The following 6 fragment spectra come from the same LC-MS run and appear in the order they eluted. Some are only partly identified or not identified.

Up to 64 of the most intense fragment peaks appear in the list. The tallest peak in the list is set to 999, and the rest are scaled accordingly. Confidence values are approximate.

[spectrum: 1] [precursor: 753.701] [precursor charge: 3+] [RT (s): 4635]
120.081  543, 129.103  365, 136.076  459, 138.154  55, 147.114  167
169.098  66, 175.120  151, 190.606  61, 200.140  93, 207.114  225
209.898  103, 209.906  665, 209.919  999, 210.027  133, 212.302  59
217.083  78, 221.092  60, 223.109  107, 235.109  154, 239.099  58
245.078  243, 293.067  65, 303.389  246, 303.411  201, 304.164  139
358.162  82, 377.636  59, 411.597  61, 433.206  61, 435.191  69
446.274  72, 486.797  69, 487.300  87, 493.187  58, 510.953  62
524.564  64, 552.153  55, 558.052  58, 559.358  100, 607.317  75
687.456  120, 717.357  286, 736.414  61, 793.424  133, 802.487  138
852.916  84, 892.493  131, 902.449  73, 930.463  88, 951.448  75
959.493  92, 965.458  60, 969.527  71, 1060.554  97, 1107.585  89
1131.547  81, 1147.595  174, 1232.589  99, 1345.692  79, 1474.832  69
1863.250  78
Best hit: FSYGVDDKLTGDNKGQVEER as its M+2 isotope (99%)
Modified residues: none; Bond coverage: 10 of 19
Assignments: 120.081 imm(F), 136.076 imm(Y), 717.357 y6, 207.114 a2, 235.109 b2, 175.120 y1, 304.164 y2, 1232.589 y11, 959.493 y8, 930.463 y17^2, 358.162 int(VEE), 1131.547 y10, 1345.692 y12, 435.191 int(YGVD), 433.206 y3

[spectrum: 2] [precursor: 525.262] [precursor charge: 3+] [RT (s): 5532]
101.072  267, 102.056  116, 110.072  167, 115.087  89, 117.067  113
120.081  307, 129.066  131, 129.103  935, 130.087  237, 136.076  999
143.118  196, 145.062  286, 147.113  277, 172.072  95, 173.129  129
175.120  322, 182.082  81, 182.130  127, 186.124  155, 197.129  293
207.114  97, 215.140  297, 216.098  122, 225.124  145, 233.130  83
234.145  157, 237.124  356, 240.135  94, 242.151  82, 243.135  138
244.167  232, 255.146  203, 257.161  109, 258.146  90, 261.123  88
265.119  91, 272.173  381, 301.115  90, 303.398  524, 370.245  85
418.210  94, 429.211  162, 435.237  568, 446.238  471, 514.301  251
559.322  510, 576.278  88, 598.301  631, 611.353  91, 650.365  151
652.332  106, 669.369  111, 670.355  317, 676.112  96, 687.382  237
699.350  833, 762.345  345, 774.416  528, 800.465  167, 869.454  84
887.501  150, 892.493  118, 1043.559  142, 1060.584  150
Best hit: N(deam)GQKFEGITYYPR (90%); alternatively NGQ(deam)KFEGITYYPR (10%)
Modified residues: deamidation on N1; Bond coverage: 10 of 12; Organism: Drosophila melanogaster
Assignments (first sequence): 136.076 imm(Y), 699.350 y5, 598.301 y4, 435.237 y3, 272.173 y2, 762.345 b7, 175.120 y1, 120.081 imm(F), 145.062 a2, 101.072 imm(Q), 255.146 y2-NH3, 429.211 b4, 102.056 imm(E), 418.210 y3-NH3, 301.115 b3, 576.278 b5, 869.454 y7

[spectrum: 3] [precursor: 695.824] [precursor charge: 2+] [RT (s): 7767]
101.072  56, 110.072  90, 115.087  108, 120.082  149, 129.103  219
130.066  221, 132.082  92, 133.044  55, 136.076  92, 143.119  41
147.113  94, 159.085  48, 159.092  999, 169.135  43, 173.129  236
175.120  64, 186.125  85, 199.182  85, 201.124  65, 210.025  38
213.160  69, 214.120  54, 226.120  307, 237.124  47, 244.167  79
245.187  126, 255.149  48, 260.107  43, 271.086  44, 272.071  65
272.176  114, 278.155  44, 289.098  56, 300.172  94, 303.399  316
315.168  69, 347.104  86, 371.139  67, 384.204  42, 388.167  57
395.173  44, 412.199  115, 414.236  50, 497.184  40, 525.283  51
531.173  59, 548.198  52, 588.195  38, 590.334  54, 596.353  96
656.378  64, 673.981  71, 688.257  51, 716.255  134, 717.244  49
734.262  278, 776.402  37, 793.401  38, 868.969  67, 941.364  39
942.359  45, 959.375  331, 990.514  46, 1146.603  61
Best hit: QC(cam)VC(cam)GEPQWLL as its M+1 isotope (99%)
Modified residues: carbamidomethylation on C2 and carbamidomethylation on C4; Bond coverage: 6 of 10; Organism: Drosophila melanogaster
Assignments: 159.092 imm(W), 959.375 b8, 734.262 b6, 716.255 b6-H2O, 245.187 y2, 412.199 int(PQW), 347.104 int(C(cam)GE), 371.139 b3-NH3, 272.071 b2-NH3, 656.378 y5, 531.173 b4-NH3, 388.167 b3, 101.072 a1, 289.098 b2, 133.044 imm(C(cam)), 548.198 b4, 525.283 int(PQWL), 271.086 b2-H2O, 941.364 b8-H2O, 588.195 b5-NH3

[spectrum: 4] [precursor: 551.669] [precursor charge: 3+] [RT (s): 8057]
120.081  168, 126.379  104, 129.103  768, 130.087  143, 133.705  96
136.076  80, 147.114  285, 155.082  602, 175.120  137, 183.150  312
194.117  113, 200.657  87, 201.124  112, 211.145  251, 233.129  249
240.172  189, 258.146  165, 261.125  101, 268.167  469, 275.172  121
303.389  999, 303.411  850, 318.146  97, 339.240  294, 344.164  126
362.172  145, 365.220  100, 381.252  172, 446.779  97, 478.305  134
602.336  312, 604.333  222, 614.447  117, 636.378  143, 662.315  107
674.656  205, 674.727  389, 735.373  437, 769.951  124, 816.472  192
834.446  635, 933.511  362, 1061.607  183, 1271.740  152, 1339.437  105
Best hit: IPGIPLKVVMESLQK as its M+1 isotope (99%)
Modified residues: none; Bond coverage: 12 of 14; Organism: Drosophila melanogaster
Assignments: 129.103 y1-H2O, 834.446 y7, 268.167 b3, 735.373 y6, 933.511 y8, 183.150 a2, 339.240 int(PLK), 147.114 y1, 211.145 b2, 604.333 y5, 240.172 a3, 1061.607 y9, 381.252 b4, 258.146 y2-NH3, 1271.740 y11, 130.087 y1-NH3, 636.378 y11^2, 478.305 b5, 769.951 y14^2, 275.172 y2, 365.220 int(PGIP)

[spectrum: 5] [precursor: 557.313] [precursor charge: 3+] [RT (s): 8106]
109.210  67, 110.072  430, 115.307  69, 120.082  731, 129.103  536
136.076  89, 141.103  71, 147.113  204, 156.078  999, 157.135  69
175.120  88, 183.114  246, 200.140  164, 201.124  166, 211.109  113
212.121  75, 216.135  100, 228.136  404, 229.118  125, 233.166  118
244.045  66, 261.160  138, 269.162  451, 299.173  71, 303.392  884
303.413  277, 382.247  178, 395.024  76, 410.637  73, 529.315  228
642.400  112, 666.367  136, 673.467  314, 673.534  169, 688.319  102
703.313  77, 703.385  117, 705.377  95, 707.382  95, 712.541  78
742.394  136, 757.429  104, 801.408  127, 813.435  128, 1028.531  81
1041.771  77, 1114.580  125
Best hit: LNLSKEDLDLFILH (99%)
Modified residues: none; Bond coverage: 8 of 13; Organism: Drosophila melanogaster; Peptide ends: one end was not made by the enzyme
Assignments: 156.078 y1, 120.082 imm(F), 269.162 y2, 110.072 imm(H), 228.136 b2, 183.114 int(LS-H2O), 529.315 y4, 382.247 y3, 201.124 int(LS), 200.140 a2, 261.160 int(LF), 1114.580 y9, 229.118 int(DL), 233.166 int(LF-CO), 211.109 b2-NH3, 642.400 y5, 757.429 y6, 216.135 int(SK), 1028.531 b9

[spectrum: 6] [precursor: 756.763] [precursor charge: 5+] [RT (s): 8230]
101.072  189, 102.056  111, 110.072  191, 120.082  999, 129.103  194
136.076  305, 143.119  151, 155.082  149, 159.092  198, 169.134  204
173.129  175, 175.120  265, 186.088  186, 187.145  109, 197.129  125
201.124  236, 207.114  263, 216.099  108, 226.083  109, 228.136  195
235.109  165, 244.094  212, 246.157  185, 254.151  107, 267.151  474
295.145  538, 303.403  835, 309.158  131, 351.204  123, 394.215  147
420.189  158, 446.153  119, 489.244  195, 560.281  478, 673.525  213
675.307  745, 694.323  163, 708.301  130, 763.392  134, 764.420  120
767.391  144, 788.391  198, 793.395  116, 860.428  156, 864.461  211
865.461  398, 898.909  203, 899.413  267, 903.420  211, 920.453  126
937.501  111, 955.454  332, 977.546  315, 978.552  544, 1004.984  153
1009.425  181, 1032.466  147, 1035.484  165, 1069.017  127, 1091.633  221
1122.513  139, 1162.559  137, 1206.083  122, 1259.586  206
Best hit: FFVSSGSVTVNEDSSVQVLAEEAHNIEDIDANEAR as its M+1 isotope (75%); alternatively FFVSSGSVTVN(deam)EDSSVQVLAEEAHNIEDIDANEAR (10%)
Organism: Drosophila melanogaster
Assignments (first sequence): 120.082 imm(F), 675.307 y6, 295.145 b2, 560.281 y5, 267.151 a2, 955.454 y17^2, 899.413 y16^2 13C, 175.120 y1, 201.124 int(VT), 244.094 int(NE), 903.420 y8, 1259.586 y11, 898.909 y16^2, 788.391 y7, 228.136 int(VQ), 489.244 y4, 110.072 imm(H), 101.072 imm(Q), 186.088 int(AN), 246.157 y2, 173.129 int(VT-CO), 694.323 b7-H2O, 1004.984 y18^2, 394.215 b3, 1032.466 y9, 1069.017 y19^2, 446.153 int(NEDS), 793.395 b8-H2O, 102.056 imm(E), 226.083 int(NE-H2O), 216.099 int(NE-CO)

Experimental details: Sample organism: Drosophila melanogaster. The digestion used trypsin. The data were collected using HCD fragmentation.